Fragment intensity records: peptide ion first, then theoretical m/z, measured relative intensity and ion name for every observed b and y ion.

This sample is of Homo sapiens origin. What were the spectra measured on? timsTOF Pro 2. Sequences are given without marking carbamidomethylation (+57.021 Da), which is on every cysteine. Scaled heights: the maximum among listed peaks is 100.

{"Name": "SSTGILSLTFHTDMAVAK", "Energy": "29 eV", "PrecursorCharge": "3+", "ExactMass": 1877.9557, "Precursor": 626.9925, "peak_mz": [831.41, 333.14, 802.43, 388.26, 634.32, 852.95, 660.83, 773.92, 717.38, 735.37, 519.30, 1320.66, 560.78, 1019.50, 1433.75, 617.32, 1120.55, 872.43], "rel_int": [100, 98, 88, 86, 74, 72, 71, 71, 63, 63, 62, 37, 35, 34, 31, 20, 17, 15], "ann": ["b16++", "b4", "y15++", "y4", "y6", "y16++", "y12++", "y14++", "y13++", "y7", "y5", "y12", "y10++", "y9", "y13", "y11++", "y10", "y8"]}

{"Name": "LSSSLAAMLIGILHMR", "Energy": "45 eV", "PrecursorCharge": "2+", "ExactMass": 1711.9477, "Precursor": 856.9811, "peak_mz": [669.39, 1225.69, 1083.62, 306.16, 556.30, 839.49, 1154.65, 630.35, 952.58, 559.31, 375.19, 1338.77, 726.41, 443.22, 1157.66], "rel_int": [100, 97, 88, 85, 70, 65, 61, 59, 53, 39, 31, 24, 23, 12, 12], "ann": ["y5", "y11", "y9", "y2", "y4", "y7", "y10", "b7", "y8", "b6", "b4", "y12", "y6", "y3", "b12"]}

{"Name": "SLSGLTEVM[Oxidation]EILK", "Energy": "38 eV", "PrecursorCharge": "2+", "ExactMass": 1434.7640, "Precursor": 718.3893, "peak_mz": [1235.66, 1091.60, 458.26, 345.18, 1148.62, 1289.67, 978.52], "rel_int": [100, 85, 81, 50, 45, 35, 32], "ann": ["y11", "y9", "b5", "b4", "y10", "b12", "y8"]}

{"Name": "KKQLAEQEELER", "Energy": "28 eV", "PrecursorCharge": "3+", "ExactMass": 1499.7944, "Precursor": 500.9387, "peak_mz": [546.29, 417.25, 675.33, 304.16, 569.38, 826.48, 385.26, 698.42, 803.39, 932.43, 257.20, 478.26, 1084.56, 413.74, 686.86, 498.34, 402.20, 542.79, 349.71, 1003.47, 955.52], "rel_int": [100, 49, 47, 20, 20, 17, 15, 15, 15, 14, 14, 13, 11, 11, 9, 8, 7, 7, 5, 5, 5], "ann": ["y4", "y3", "y5", "y2", "b5", "b7", "b3", "b6", "y6", "y7", "b2", "b8++", "b9", "b7++", "y11++", "b4", "y6++", "b9++", "b6++", "y8", "b8"]}

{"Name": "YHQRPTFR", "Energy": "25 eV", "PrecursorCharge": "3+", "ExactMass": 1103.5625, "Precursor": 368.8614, "peak_mz": [520.29, 471.26, 423.24, 301.13, 402.73, 322.19, 585.29, 429.19, 260.65], "rel_int": [100, 80, 55, 30, 30, 23, 14, 12, 6], "ann": ["y4", "y7++", "y3", "b2", "y6++", "y2", "b4", "b3", "y4++"]}

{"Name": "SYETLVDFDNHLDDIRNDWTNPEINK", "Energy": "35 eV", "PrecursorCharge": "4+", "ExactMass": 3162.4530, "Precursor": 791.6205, "peak_mz": [750.38, 380.15, 1024.47, 594.28, 1178.55, 600.34, 1184.51, 1236.06, 1285.60, 714.38], "rel_int": [100, 68, 62, 62, 42, 20, 20, 17, 16, 8], "ann": ["y12++", "b3", "b17++", "b5", "y19++", "y5", "b10", "y20++", "y21++", "y6"]}